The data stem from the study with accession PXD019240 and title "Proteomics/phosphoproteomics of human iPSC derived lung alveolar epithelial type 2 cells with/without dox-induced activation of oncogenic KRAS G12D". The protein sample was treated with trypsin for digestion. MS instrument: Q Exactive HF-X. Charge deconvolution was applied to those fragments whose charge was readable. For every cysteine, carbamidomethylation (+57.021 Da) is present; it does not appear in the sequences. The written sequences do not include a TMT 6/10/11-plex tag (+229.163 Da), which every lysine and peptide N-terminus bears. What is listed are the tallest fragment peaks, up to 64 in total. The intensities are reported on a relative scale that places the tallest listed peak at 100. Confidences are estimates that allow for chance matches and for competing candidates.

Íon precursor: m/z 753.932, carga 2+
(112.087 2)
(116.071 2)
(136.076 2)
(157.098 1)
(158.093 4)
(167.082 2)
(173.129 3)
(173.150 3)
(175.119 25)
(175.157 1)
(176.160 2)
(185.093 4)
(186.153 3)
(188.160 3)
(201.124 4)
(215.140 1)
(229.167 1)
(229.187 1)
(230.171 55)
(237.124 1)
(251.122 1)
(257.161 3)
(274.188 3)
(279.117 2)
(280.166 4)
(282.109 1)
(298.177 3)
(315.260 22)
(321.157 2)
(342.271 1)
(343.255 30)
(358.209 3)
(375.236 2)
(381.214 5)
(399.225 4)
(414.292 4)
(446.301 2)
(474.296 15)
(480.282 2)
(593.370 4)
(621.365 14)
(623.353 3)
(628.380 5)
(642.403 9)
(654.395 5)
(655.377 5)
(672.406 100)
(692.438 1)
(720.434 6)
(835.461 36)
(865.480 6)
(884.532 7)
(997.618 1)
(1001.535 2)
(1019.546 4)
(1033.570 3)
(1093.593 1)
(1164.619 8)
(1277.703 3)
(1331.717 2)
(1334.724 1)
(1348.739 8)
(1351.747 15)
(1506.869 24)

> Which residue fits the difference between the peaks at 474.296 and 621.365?
Observed 147.069, residue mass 147.068, matched to phenylalanine (F).

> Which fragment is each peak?
112.087 -> immonium R-NH3 | 157.098 -> int(PS-CO) | 158.093 -> y1-NH3 | 167.082 -> int(PS-H2O) | 173.129 -> int(SL-CO) | 175.119 -> y1 | 185.093 -> int(PS) | 201.124 -> int(SL) | 215.140 -> int(LT) | 230.171 -> cleaved tag | 251.122 -> int(MF-CO) | 257.161 -> y2-NH3 | 274.188 -> y2 | 279.117 -> int(MF) | 280.166 -> int(PSL-H2O) | 298.177 -> int(PSL) | 315.260 -> a1 | 343.255 -> b1 | 358.209 -> y3-NH3 | 375.236 -> y3 | 399.225 -> int(PSLT) | 446.301 -> a2 | 474.296 -> b2 | 593.370 -> a3 | 621.365 -> b3 | 654.395 -> y6-H2O | 655.377 -> y6-NH3 | 672.406 -> y6 | 692.438 -> a4 | 720.434 -> b4 | 835.461 -> b5 | 1001.535 -> b7-H2O | 1019.546 -> b7 | 1033.570 -> y9 | 1164.619 -> y10

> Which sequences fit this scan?
IMFVDPSLTVR [confident, 99%]

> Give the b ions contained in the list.
b1, b2, b3, b4, b5 and b7.

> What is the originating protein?
Anterior gradient protein 2 homolog (AGR2, O95994), residues 128 to 138; number of other genes with the same peptide: 1.

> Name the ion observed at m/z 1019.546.
The ion b7 accounts for m/z 1019.546: the first 7 residues (IMFVDPS), charge 1+.

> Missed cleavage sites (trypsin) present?
It has none.